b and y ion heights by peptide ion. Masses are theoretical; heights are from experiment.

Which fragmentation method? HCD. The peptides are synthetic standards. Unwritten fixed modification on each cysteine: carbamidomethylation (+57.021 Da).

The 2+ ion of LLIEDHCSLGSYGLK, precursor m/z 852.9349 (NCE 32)
```
147.113,43.0 = y1
227.175,100.0 = b2
260.197,15.0 = y2
317.218,37.0 = y3
340.259,14.0 = b3
469.302,5.0 = b4
480.282,19.0 = y4
561.274,27.0 = y10^2+
567.314,10.0 = y5
584.329,7.0 = b5
613.298,1.0 = b11^2+
618.788,19.0 = y11^2+
624.335,32.0 = y6
683.309,23.0 = y12^2+
721.388,15.0 = b6
723.340,3.0 = b13^2+
737.419,13.0 = y7
739.851,68.0 = y13^2+
796.393,23.0 = y14^2+
824.451,34.0 = y8
881.419,11.0 = b7
968.451,12.0 = b8
984.482,44.0 = y9
1081.535,8.0 = b9
1121.541,34.0 = y10
1138.556,8.0 = b10
1225.588,8.0 = b11
1236.568,25.0 = y11
1365.610,27.0 = y12
1388.651,2.0 = b12
1445.673,11.0 = b13
1478.694,14.0 = y13
1558.757,4.0 = b14
```

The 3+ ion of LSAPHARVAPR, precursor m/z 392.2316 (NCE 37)
```
175.119,30.0 = y1
201.123,10.0 = b2
272.172,10.0 = y2
299.693,2.0 = y5^2+
335.211,13.0 = y6^2+
343.209,9.0 = y3
403.741,29.0 = y7^2+
442.277,16.0 = y4
452.262,77.0 = b9^2+
487.786,37.0 = y9^2+
531.302,100.0 = y10^2+
598.378,1.0 = y5
669.415,5.0 = y6
806.474,3.0 = y7
903.516,1.0 = b9
```

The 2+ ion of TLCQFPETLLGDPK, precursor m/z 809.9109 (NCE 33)
```
147.113,8.0 = y1
215.139,25.0 = b2
244.166,73.0 = y2
359.193,3.0 = y3
375.170,17.0 = b3
416.214,15.0 = y4
503.228,9.0 = b4
529.298,14.0 = y5
558.800,2.0 = y10^2+
642.382,7.0 = y6
650.297,8.0 = b5
702.845,3.0 = y12^2+
743.430,9.0 = y7
872.472,5.0 = y8
876.392,2.0 = b7
969.525,100.0 = y9
1116.594,35.0 = y10
1244.652,8.0 = y11
1404.683,6.0 = y12
```

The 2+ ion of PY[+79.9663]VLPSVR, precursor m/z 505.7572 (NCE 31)
```
175.119,23.0 = y1
274.187,2.0 = y2
341.090,69.0 = b2
361.219,6.0 = y3
440.158,54.0 = b3
458.272,100.0 = y4
553.242,36.0 = b4
571.356,39.0 = y5
650.295,2.0 = b5
670.425,69.0 = y6
737.327,6.0 = b6
913.454,47.0 = y7
```

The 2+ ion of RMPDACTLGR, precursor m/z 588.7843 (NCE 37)
```
175.119,50.0 = y1
232.140,6.0 = y2
286.136,4.0 = b5^2+
288.149,16.0 = b2
345.224,6.0 = y3
445.213,18.0 = y8^2+
446.272,6.0 = y4
500.229,68.0 = b4
571.266,18.0 = b5
606.303,6.0 = y5
677.340,100.0 = y6
731.296,12.0 = b6
792.367,12.0 = y7
832.344,22.0 = b7
889.420,72.0 = y8
945.428,8.0 = b8
1002.450,12.0 = b9
1020.460,36.0 = y9
```

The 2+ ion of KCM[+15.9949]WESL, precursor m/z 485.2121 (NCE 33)
```
132.102,100.0 = y1
219.134,100.0 = y2
289.133,7.0 = b2
311.627,10.0 = b4^2+
376.149,4.0 = b5^2+
419.665,5.0 = b6^2+
436.168,14.0 = b3
622.248,25.0 = b4
751.290,16.0 = b5
838.322,8.0 = b6
```

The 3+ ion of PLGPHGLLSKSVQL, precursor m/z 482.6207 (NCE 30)
```
132.102,73.0 = y1
211.144,26.0 = b2
251.642,57.0 = b5^2+
260.160,27.0 = y2
268.166,14.0 = b3
280.153,100.0 = b6^2+
336.695,42.0 = b7^2+
359.229,2.0 = y3
365.218,14.0 = b4
393.237,20.0 = b8^2+
436.753,14.0 = b9^2+
446.261,3.0 = y4
500.801,9.0 = b10^2+
502.277,17.0 = b5
541.322,44.0 = y10^2+
544.317,27.0 = b11^2+
559.299,23.0 = b6
574.356,10.0 = y5
589.848,6.0 = y11^2+
593.851,9.0 = b12^2+
618.359,47.0 = y12^2+
657.880,8.0 = b13^2+
661.388,40.0 = y6
672.383,23.0 = b7
674.901,45.0 = y13^2+
774.472,34.0 = y7
785.467,22.0 = b8
872.499,13.0 = b9
887.556,8.0 = y8
944.578,13.0 = y9
1081.636,5.0 = y10
```

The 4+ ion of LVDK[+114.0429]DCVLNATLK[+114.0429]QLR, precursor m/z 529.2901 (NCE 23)
```
175.119,1.0 = y1
213.160,5.0 = b2
329.703,1.0 = y4^2+
386.245,1.0 = y5^2+
416.262,2.0 = y3
423.195,2.0 = b6^2+
436.769,1.0 = y6^2+
472.288,1.0 = y7^2+
472.729,2.0 = b7^2+
529.309,100.0 = y8^2+
585.851,10.0 = y9^2+
596.325,1.0 = y13^3+
634.667,24.0 = y14^3+
658.399,3.0 = y4
667.690,7.0 = y15^3+
685.352,2.0 = b5
715.401,2.0 = y11^2+
771.484,1.0 = y5
772.914,1.0 = y12^2+
845.382,2.0 = b6
872.531,1.0 = y6
943.568,1.0 = y7
```

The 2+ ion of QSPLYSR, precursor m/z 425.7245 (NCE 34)
```
175.119,16.0 = y1
216.098,7.0 = b2
262.151,19.0 = y2
318.179,24.0 = y5^2+
425.214,60.0 = y3
538.298,42.0 = y4
635.351,100.0 = y5
722.383,8.0 = y6
```

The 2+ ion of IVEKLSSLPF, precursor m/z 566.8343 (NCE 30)
```
213.160,6.0 = b2
263.139,100.0 = y2
342.202,1.0 = b3
376.223,1.0 = y3
470.297,2.0 = b4
583.381,3.0 = b5
670.413,2.0 = b6
757.445,7.0 = b7
870.529,16.0 = b8
920.509,5.0 = y8
1019.577,1.0 = y9
```

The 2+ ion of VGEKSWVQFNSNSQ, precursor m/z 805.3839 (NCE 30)
```
147.076,99.0 = y1
157.097,9.0 = b2
234.108,100.0 = y2
286.140,19.0 = b3
348.151,21.0 = y3
414.235,18.0 = b4
435.183,20.0 = y4
501.267,37.0 = b5
549.226,17.0 = y5
631.812,8.0 = b11^2+
687.346,53.0 = b6
696.295,34.0 = y6
732.349,27.0 = b13^2+
786.414,95.0 = b7
824.353,22.0 = y7
914.473,56.0 = b8
923.422,9.0 = y8
1061.542,31.0 = b9
1175.584,20.0 = b10
1262.616,12.0 = b11
1376.659,12.0 = b12
```

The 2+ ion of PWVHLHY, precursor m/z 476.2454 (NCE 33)
```
182.081,100.0 = y1
284.139,14.0 = b2
319.140,64.0 = y2
385.708,5.0 = b6^2+
432.224,15.0 = y3
520.267,4.0 = b4
569.283,10.0 = y4
633.351,4.0 = b5
668.352,11.0 = y5
854.431,9.0 = y6
```

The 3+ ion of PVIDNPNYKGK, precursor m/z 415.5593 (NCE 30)
```
147.113,29.0 = y1
197.128,96.0 = b2
204.134,58.0 = y2
310.213,26.0 = b3
332.229,12.0 = y3
353.698,71.0 = y6^2+
425.239,89.0 = b4
521.272,9.0 = b9^2+
539.282,100.0 = b5
574.309,10.0 = y10^2+
609.336,82.0 = y5
636.335,9.0 = b6
706.388,36.0 = y6
935.458,5.0 = y8
```

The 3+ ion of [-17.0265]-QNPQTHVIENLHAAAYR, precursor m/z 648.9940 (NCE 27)
```
175.119,9.7 = y1
226.082,5.6 = b2
323.135,5.6 = b3
338.182,6.9 = y2
344.680,58.3 = y6^2+
401.222,12.5 = y7^2+
409.219,11.1 = y3
458.243,22.2 = y8^2+
480.257,43.1 = y4
515.751,2.8 = b9^2+
522.765,18.1 = y9^2+
551.294,100.0 = y5
572.773,2.8 = b10^2+
579.307,31.9 = y10^2+
628.841,41.7 = y11^2+
688.353,63.9 = y6
697.370,56.9 = y12^2+
697.844,66.6 = b12^2+
733.363,22.2 = b13^2+
747.894,36.1 = y13^2+
768.881,8.3 = b14^2+
788.369,19.4 = b7
801.437,4.2 = y7
804.400,8.3 = b15^2+
811.924,5.6 = y14^2+
860.450,6.9 = y15^2+
885.932,2.8 = b16^2+
901.453,15.3 = b8
915.480,6.9 = y8
1030.495,15.3 = b9
1044.522,6.9 = y9
1144.538,26.4 = b10
1157.606,6.9 = y10
1257.622,27.8 = b11
```